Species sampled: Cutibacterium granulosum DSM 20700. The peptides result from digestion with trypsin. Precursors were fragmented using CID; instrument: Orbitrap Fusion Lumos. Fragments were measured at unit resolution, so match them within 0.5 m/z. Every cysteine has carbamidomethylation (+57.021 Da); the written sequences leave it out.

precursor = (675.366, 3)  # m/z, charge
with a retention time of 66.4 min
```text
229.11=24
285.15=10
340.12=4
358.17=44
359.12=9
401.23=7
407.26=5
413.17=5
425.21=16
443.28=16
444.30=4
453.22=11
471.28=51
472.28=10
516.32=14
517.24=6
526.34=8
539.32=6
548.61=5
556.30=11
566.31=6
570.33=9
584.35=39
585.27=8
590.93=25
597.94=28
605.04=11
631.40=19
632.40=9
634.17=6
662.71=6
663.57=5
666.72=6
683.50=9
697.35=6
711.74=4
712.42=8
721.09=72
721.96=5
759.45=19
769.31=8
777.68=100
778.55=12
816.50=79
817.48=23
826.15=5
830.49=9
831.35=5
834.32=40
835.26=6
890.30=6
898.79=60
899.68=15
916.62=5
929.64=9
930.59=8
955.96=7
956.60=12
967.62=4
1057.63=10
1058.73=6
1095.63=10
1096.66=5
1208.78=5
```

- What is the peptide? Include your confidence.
  LDEIIVFHQLGQDDILR (firm)

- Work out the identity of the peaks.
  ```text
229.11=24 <b2>
285.15=10 <unknown>
340.12=4 <b3-18>
358.17=44 <b3>
359.12=9 <b3 13C>
401.23=7 <y3>
407.26=5 <unknown>
413.17=5 <unknown>
425.21=16 <unknown>
443.28=16 <a4>
444.30=4 <unknown>
453.22=11 <b4-18>
471.28=51 <b4>
472.28=10 <b4 13C>
516.32=14 <y4>
517.24=6 <y4 13C>
526.34=8 <unknown>
539.32=6 <b9-18^2>
548.61=5 <b9^2>
556.30=11 <y14^3 or a5>
566.31=6 <b5-18>
570.33=9 <unknown>
584.35=39 <b5>
585.27=8 <b5 13C>
590.93=25 <unknown>
597.94=28 <y10^2>
605.04=11 <b10^2>
631.40=19 <y5>
632.40=9 <y5 13C>
634.17=6 <unknown>
662.71=6 <unknown>
663.57=5 <unknown>
666.72=6 <unknown>
683.50=9 <b6>
697.35=6 <b12^2>
711.74=4 <unknown>
712.42=8 <unknown>
721.09=72 <y12^2>
721.96=5 <unknown>
759.45=19 <y6>
769.31=8 <unknown>
777.68=100 <y13^2>
778.55=12 <unknown>
816.50=79 <y7>
817.48=23 <y7 13C>
826.15=5 <unknown>
830.49=9 <b7>
831.35=5 <b7 13C>
834.32=40 <y14^2>
835.26=6 <unknown>
890.30=6 <unknown>
898.79=60 <y15^2>
899.68=15 <unknown>
916.62=5 <b16-18^2>
929.64=9 <y8>
930.59=8 <unknown>
955.96=7 <y16^2>
956.60=12 <unknown>
967.62=4 <b8>
1057.63=10 <y9>
1058.73=6 <y9 13C>
1095.63=10 <b9>
1096.66=5 <b9 13C>
1208.78=5 <b10>
```

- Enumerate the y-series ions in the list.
  y3, y4, y5, y6, y7, y8, y9, y10, y12, y13, y14, y15 and y16.